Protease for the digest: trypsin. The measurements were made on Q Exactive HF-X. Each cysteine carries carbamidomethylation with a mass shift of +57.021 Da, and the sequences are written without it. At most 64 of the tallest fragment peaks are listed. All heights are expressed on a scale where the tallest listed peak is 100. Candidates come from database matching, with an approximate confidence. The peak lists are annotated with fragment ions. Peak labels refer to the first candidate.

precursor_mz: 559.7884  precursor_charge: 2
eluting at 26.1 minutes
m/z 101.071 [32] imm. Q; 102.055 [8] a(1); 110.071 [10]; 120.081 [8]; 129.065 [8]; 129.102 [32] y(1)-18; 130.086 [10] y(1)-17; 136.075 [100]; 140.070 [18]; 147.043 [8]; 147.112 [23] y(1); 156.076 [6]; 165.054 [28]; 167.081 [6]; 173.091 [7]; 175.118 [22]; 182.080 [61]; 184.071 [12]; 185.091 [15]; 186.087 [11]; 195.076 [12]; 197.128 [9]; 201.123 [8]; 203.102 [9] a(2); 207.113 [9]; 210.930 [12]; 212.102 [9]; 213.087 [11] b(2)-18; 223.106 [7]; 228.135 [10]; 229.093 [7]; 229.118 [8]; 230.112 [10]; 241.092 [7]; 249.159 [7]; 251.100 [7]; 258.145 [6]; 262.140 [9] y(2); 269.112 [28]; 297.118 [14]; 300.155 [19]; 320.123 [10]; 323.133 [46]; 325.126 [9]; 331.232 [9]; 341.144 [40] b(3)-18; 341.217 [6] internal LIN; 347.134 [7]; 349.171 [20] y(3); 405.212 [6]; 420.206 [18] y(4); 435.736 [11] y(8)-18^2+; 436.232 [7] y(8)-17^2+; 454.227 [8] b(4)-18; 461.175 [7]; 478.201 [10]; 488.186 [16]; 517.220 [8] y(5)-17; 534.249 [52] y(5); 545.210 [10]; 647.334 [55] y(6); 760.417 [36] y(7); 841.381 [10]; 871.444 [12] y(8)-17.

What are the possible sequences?
ETQLINASDK (secure)

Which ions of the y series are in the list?
y1, y2, y3, y4, y5, y6 and y7.

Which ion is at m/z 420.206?
That's y(4) at m/z 420.206, in other words the last 4 residues (ASDK), charge 1+.

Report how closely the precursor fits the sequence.
Using the theoretical m/z of 559.7880, one obtains an error of +0.7 ppm.

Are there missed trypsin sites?
No.